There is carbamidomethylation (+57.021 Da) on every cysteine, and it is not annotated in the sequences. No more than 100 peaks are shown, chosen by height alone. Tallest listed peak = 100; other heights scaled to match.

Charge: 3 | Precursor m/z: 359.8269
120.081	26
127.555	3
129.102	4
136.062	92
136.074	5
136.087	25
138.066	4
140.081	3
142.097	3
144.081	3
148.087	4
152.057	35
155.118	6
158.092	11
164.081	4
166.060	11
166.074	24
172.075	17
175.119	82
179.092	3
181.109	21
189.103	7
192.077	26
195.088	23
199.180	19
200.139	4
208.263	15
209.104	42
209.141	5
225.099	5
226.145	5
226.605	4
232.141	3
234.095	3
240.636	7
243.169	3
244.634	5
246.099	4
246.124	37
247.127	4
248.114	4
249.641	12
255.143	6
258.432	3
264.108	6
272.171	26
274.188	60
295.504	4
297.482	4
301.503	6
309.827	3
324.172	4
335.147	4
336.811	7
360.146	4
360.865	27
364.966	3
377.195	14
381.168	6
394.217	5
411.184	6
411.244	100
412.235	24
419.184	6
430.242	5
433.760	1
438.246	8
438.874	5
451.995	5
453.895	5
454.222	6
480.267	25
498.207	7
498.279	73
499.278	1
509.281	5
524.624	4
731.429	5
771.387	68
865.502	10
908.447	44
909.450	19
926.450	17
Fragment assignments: 175.119 y1 +R, 274.188 y2 +V, 411.244 y3 +H, 498.279 y4 +S, 249.641 y4^2, 209.104 b2 +AH, 158.092 y1-NH3, 394.217 y3-NH3, 480.267 y4-H2O, 240.636 y4-H2O^2, 771.387 y7-H3PO4, 908.447 y8-H3PO4, 248.114 b3-H2O, 335.147 b4-H3PO4, 181.109 a2, 195.088 internal HG, 225.099 internal SH, 120.081 imm. F, 499.278 y4 iso1, 909.450 y8-H3PO4 iso1
Candidate: AHGS(+79.97)FSHVR
Reliability: very strong
Formula: C43H65N16O15P
Calculated mass: 1076.4553 Da
Error: +3.3 ppm
Explained intensity: 50%
Taxon: Mus musculus
Measured neutral mass: 1076.459 Da
Order taken from the database: A1-H2, G3-F5

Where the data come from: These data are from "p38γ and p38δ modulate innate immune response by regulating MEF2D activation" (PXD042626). The sample derives from Mus musculus. Protein digestion was performed with trypsin. Instrument = Q Exactive HF.